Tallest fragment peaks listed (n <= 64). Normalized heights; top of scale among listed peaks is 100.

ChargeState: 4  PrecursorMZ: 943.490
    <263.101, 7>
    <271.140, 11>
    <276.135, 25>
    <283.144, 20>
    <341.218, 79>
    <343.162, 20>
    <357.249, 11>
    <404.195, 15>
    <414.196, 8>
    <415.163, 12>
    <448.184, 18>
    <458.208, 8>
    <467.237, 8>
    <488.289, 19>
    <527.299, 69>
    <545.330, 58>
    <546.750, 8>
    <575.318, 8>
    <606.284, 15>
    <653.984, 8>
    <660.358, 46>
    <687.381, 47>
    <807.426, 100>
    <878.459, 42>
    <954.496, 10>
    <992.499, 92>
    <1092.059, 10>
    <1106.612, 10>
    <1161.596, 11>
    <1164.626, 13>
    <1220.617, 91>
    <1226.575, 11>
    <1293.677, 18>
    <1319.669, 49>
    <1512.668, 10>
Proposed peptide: LVQFQAPHLEEPHLGLESGVGGGVVDLNAFDSTLPK 0.90
Mods: none | Explained intensity: 76% | Bonds covered: 11 of 35 | Protein match: Oxaloacetate tautomerase Fahd2a, mitochondrial (Fahd2a, Q3TC72) | Precursor neutral mass: 3769.931 Da | Residues whose order the peaks leave open: L1-Q3, Q5-A6, P7-V24, D26-L27, S32-T33, L34-K36
Annotation:
357.249	y3
545.330	y5
660.358	y6
807.426	y7
878.459	y8
992.499	y9
1220.617	y11
1319.669	y12
341.218	b3
488.289	b4
687.381	b6
263.101	internal-FD
271.140	internal-GVGG
276.135	internal-QF
343.162	internal-DLN
404.195	internal-QFQ
414.196	internal-DLNA
448.184	internal-NAFD
606.284	internal-PHLEE

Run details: Species of origin: Mus musculus. Experimental condition: material: heart mitochondria; extract: digitonin, BN-PAGE gel slices. Proteins were digested with trypsin. Instrument = Q Exactive. Fragments with a clear isotope pattern were recalculated as singly charged ions.